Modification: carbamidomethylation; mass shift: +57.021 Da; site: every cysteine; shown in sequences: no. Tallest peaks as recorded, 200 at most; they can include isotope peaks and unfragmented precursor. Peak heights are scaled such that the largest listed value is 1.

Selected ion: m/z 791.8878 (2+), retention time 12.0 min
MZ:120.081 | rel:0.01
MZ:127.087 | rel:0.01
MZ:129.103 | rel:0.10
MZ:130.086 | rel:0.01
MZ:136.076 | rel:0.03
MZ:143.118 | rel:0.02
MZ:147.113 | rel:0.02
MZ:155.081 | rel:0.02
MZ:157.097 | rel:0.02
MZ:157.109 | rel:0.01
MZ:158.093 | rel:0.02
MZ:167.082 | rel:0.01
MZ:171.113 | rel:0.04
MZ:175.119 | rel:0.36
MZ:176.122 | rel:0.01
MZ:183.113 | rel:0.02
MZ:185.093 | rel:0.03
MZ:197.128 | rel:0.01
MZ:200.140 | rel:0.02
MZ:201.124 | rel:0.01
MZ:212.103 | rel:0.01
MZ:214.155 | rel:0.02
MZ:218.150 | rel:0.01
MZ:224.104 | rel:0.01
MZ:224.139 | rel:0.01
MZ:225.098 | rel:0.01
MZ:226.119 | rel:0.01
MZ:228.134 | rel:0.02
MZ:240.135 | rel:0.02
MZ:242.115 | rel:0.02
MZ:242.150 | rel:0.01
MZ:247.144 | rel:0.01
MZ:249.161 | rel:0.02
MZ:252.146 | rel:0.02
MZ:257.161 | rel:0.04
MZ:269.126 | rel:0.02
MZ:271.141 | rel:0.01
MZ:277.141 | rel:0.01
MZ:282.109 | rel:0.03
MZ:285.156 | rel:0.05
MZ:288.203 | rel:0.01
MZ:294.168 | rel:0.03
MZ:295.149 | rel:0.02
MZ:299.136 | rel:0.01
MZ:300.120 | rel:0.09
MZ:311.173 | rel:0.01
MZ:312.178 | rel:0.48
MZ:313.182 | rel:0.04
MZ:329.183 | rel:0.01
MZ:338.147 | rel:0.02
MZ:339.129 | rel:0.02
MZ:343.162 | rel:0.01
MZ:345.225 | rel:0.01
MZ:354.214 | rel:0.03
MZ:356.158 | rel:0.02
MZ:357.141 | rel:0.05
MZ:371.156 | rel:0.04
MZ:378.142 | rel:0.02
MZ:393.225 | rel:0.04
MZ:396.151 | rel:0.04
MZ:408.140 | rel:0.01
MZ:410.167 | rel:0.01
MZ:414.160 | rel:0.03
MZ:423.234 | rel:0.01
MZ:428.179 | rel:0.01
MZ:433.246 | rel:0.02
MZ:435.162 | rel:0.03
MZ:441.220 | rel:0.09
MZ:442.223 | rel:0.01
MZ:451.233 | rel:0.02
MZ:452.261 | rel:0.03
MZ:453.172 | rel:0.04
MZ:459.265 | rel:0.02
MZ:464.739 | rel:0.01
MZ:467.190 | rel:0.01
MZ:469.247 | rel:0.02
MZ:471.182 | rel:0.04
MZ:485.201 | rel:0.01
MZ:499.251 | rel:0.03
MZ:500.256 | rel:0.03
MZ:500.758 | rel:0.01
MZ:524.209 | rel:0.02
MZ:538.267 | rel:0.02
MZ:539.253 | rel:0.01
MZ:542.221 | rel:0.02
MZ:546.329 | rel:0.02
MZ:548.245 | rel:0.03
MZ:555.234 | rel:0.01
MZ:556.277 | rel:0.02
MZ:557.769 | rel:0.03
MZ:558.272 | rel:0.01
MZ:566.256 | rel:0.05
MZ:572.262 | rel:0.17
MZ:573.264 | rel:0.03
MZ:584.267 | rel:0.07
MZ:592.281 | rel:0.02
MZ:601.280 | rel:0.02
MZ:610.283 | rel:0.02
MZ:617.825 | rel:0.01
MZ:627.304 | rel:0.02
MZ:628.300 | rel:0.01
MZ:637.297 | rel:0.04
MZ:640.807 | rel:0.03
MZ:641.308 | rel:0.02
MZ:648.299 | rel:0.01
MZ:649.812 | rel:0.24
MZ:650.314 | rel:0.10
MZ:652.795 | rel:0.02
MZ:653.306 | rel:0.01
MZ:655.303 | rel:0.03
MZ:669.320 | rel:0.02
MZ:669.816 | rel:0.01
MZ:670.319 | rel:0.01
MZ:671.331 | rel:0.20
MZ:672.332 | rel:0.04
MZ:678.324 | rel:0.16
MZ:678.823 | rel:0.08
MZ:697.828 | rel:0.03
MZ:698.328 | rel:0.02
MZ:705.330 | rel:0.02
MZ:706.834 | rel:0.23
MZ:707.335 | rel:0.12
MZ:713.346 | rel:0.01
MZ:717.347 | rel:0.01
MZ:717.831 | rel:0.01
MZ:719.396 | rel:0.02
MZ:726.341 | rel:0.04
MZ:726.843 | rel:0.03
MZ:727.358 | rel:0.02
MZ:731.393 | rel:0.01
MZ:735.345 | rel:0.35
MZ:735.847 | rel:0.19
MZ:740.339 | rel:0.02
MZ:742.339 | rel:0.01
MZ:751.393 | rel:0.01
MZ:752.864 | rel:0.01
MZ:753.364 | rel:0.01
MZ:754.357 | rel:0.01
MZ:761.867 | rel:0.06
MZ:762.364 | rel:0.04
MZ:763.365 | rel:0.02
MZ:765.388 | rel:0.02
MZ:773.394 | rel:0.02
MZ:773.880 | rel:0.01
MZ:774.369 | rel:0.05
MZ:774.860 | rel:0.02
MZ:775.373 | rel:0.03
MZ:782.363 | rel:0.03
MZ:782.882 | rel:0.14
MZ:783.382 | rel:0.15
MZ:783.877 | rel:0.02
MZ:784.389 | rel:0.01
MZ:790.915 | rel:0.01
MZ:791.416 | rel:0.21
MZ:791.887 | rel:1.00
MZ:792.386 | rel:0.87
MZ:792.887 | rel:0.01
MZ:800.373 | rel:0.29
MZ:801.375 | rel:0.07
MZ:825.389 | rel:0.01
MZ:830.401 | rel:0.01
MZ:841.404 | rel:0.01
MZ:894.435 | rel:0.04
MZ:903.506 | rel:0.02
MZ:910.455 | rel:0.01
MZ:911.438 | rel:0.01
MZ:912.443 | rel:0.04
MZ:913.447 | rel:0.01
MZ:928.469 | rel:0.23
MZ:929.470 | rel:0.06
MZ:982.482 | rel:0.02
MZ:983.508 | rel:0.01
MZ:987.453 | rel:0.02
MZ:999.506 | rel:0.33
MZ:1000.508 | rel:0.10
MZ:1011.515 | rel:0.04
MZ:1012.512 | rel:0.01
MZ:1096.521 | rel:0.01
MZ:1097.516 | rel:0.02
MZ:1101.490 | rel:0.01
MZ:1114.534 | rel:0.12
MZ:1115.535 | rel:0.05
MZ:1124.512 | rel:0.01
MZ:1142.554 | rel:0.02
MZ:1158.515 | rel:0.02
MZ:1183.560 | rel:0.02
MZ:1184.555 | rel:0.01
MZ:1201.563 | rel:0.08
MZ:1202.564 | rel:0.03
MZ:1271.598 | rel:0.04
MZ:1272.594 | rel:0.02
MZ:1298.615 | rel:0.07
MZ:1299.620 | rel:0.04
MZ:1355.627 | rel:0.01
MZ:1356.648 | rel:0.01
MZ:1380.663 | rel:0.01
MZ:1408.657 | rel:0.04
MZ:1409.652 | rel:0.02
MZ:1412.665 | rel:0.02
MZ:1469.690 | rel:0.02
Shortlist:
1. LGGGPSDAKEVMEHR (99%)
Modifications: none; Theoretical neutral mass: 1581.7569 Da; Bond coverage: 14 of 14; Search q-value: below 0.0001; Protein: RAC-beta serine/threonine-protein kinase (AKT2, P31751); Location: 393-407; Precursor neutral mass: 1581.761 Da; Stretches of unproven order: none
What each peak is:
* 127.09 = internal GP-CO
* 143.12 = a2
* 155.08 = internal GP
* 157.10 = internal PS-CO
* 157.11 = y1-H2O
* 158.09 = y1-NH3
* 167.08 = internal PS-H2O
* 171.11 = b2
* 175.12 = y1
* 176.12 = y1 isotope
* 185.09 = internal PS
* 200.14 = a3
* 212.10 = internal GGP
* 224.10 = internal GPS-H2O
* 228.13 = b3
* 242.12 = internal GPS
* 257.16 = a4
* 269.13 = internal GGGP
* 282.11 = internal PSD-H2O
* 285.16 = b4
* 294.17 = y2-H2O
* 295.15 = y2-NH3
* 299.14 = internal GGPS
* 300.12 = internal PSD
* 311.17 = internal AKE-H2O
* 312.18 = y2
* 313.18 = y2 isotope
* 329.18 = internal AKE
* 357.14 = internal GPSD
* 371.16 = internal PSDA
* 441.22 = y3
* 442.22 = y3 isotope
* 451.23 = b6-H2O
* 464.74 = y7^2
* 499.25 = internal PSDAK
* 500.26 = y8^2
* 500.76 = y8^2 isotope
* 555.23 = y4-NH3
* 556.28 = a7
* 557.77 = y9^2
* 558.27 = y9^2 isotope
* 566.26 = b7-H2O
* 572.26 = y4
* 573.26 = y4 isotope
* 584.27 = b7
* 592.28 = y10-H2O^2
* 601.28 = y10^2
* 637.30 = b8-H2O
* 640.81 = y11-H2O^2
* 641.31 = y11-H2O^2 isotope
* 649.81 = y11^2
* 650.31 = y11^2 isotope
* 655.30 = b8
* 669.32 = y12-H2O^2
* 669.82 = y12-H2O^2 isotope
* 670.32 = y12-H2O^2 2nd isotope
* 671.33 = y5
* 672.33 = y5 isotope
* 678.32 = y12^2
* 678.82 = y12^2 isotope
* 697.83 = y13-H2O^2
* 698.33 = y13-H2O^2 isotope
* 706.83 = y13^2
* 707.34 = y13^2 isotope
* 726.34 = y14-H2O^2
* 726.84 = y14-H2O^2 isotope
* 735.35 = y14^2
* 735.85 = y14^2 isotope
* 765.39 = b9-H2O
* 782.36 = y6-H2O
* 782.88 = p-H2O^2
* 783.38 = p-H2O^2 isotope
* 783.88 = p-H2O^2 2nd isotope
* 791.89 = p^2
* 792.39 = p^2 isotope
* 792.89 = p^2 2nd isotope
* 800.37 = y6
* 801.38 = y6 isotope
* 894.44 = b10-H2O
* 910.46 = y7-H2O
* 911.44 = y7-NH3
* 912.44 = b10
* 913.45 = b10 isotope
* 928.47 = y7
* 929.47 = y7 isotope
* 982.48 = y8-NH3
* 999.51 = y8
* 1000.51 = y8 isotope
* 1011.52 = b11
* 1012.51 = b11 isotope
* 1096.52 = y9-H2O
* 1097.52 = y9-NH3
* 1114.53 = y9
* 1115.54 = y9 isotope
* 1142.55 = b12
* 1183.56 = y10-H2O
* 1184.56 = y10-H2O isotope
* 1201.56 = y10
* 1202.56 = y10 isotope
* 1271.60 = b13
* 1272.59 = b13 isotope
* 1298.62 = y11
* 1299.62 = y11 isotope
* 1380.66 = a14
* 1408.66 = b14
* 1409.65 = b14 isotope
* 1412.67 = y13
* 1469.69 = y14

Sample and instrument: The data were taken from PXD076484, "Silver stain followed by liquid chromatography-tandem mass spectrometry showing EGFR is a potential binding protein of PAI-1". The sample is from Homo sapiens. The sample: strain: Panc-1; material: pancreatic ductal adenocarcinoma cells; treatment: pull-down with bait Flag-PAI-1; extract: anti-Flag immunoprecipitate. The protease used was trypsin. Recorded with HCD fragmentation (instrument: Q Exactive Plus).